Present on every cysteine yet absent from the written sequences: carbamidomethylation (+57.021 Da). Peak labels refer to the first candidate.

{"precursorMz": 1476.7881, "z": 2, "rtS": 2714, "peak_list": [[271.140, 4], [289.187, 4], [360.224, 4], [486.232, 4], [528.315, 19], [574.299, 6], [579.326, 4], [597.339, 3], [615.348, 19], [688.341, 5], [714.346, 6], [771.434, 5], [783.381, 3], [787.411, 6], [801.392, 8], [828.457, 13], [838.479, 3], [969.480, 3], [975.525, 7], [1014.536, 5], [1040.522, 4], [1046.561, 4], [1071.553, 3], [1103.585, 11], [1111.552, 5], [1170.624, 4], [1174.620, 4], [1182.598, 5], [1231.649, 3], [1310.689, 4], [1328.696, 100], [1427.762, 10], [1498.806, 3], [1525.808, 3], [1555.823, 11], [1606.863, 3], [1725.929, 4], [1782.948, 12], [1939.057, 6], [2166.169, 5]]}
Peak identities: 289.187 (y3) | 360.224 (y4) | 528.315 (y6) | 615.348 (y7) | 771.434 (y9) | 828.457 (y10) | 975.525 (y11) | 1046.561 (y12) | 1103.585 (y13) | 1174.620 (y14) | 1231.649 (y15) | 1328.696 (y16) | 1427.762 (y17) | 1498.806 (y18) | 1555.823 (y19) | 1725.929 (y21) | 1782.948 (y22) | 1939.057 (y24) | 2166.169 (y27) | 271.140 (b3) | 574.299 (b6) | 688.341 (b8) | 787.411 (b9) | 1014.536 (b12) | 1071.553 (b13) | 1170.624 (b14) | 1525.808 (b19) | 597.339 (y7-H2O) | 1310.689 (y16-H2O) | 1606.863 (b20-H2O)
Top candidate: AAQFGVGGVGGLGVGGLGAVPGAGAFGGVSPAAAAK (prob. 99%)
Elemental formula: C132H210N38O39
Intensity explained: 86%
Precursor neutral mass: 2951.562 Da
Stretches of unproven order: A1-Q3, F4-V6, G10-L12, G16-L17, G28-V29, P31-A32, A34-K36

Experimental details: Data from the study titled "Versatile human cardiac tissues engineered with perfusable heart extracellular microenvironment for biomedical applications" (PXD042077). Biological source: Sus scrofa domesticus. Recorded for this sample: material: decellularized heart extracellular matrix hydrogel. Protease used: trypsin. Peptides were fragmented with HCD and the spectra were recorded on Q Exactive HF.